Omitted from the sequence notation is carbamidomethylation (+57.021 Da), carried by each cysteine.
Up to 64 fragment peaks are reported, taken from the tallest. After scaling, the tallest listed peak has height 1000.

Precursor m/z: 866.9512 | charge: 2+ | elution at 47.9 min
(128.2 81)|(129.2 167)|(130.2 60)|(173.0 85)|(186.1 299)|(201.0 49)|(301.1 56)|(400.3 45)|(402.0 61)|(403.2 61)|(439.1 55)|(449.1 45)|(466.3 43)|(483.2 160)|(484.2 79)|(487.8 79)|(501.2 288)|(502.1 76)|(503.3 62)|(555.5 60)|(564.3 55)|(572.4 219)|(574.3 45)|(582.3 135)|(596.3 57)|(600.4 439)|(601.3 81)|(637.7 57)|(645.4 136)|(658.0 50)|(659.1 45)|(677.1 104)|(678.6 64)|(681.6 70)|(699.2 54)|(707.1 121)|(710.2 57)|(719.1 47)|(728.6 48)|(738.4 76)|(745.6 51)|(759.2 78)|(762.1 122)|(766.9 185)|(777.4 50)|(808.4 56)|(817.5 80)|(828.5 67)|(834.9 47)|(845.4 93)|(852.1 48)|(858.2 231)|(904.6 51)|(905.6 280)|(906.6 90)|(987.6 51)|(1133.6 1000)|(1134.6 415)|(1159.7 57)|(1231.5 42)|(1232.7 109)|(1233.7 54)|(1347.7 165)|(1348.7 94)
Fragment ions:
129.2 y1-18
173.0 a2
483.2 b5-18
501.2 b5
502.1 b5 iso1
503.3 y4
572.4 a6
574.3 y5
582.3 b6-18
600.4 b6
601.3 b6 iso1
645.4 y6
738.4 y13^2
766.9 y14^2
808.4 y7
817.5 y15^2
828.5 b8
858.2 prec-18^2
905.6 y8
906.6 y8 iso1
1133.6 y10
1134.6 y10 iso1
1159.7 b11
1232.7 y11
1233.7 y11 iso1
1347.7 y12
1348.7 y12 iso1
Proposed peptides: {"VTGKDVPMPYAANLEK": "almost certain"}
Modified residues: none
Calculated monoisotopic mass: 1731.8866 Da
Mass error: +0.7 ppm
Cleavages seen: 11 of 15
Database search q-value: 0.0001
Order not shown by the fragments: P7-M8, N13-K16

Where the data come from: The sample material stems from Methylorubrum extorquens PA1. Experimental condition: strain: PA1; material: bacterial cells; setting: in planta (Arabidopsis thaliana phyllosphere). Enzyme: trypsin. Spectra from Orbitrap Fusion, fragmentation method HCD. Low-resolution MS/MS; allow 0.5 m/z on fragment masses.